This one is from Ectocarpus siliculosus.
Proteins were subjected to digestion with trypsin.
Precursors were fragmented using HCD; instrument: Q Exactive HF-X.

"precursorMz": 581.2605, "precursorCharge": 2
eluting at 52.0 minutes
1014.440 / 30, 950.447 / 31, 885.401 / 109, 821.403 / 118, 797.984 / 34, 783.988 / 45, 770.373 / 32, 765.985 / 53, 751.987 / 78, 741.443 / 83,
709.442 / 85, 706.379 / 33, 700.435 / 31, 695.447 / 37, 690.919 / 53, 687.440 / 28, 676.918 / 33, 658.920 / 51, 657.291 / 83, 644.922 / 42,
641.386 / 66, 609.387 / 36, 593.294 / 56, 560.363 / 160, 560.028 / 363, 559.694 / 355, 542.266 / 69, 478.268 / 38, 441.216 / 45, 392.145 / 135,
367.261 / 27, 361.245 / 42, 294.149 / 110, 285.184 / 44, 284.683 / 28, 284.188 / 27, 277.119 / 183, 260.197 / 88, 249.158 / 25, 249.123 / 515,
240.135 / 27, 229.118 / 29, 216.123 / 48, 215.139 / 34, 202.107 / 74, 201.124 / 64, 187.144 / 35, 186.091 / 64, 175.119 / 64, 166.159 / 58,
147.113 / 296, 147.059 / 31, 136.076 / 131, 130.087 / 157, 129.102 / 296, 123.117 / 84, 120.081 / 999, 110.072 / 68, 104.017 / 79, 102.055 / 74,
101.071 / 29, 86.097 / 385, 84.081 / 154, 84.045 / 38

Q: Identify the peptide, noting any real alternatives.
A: FEDIDTFM[Oxidation]K
Match confidence: 99%

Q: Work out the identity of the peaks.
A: y(1) 147.113 | y(2) 294.149 | y(3) 441.216 | y(4) 542.266 | y(5) 657.291 | y(6) 770.373 | y(7) 885.401 | y(8) 1014.440 | b(2) 277.119 | b(3) 392.145 | y(1)-H2O 129.102 | y(1)-NH3 130.087 | y(4)-CH4SO 478.268 | y(5)-CH4SO 593.294 | y(6)-CH4SO 706.379 | y(7)-CH4SO 821.403 | y(8)-CH4SO 950.447 | a(2) 249.123 | DI-CO internal 201.124 | DI internal 229.118 | Imm-E-H2O 84.045 | Imm-K-NH3 84.081 | Imm-L/I 86.097 | Imm-E 102.055 | Imm-F 120.081

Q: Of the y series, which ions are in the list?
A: y1, y2, y3, y4, y5, y6, y7 and y8.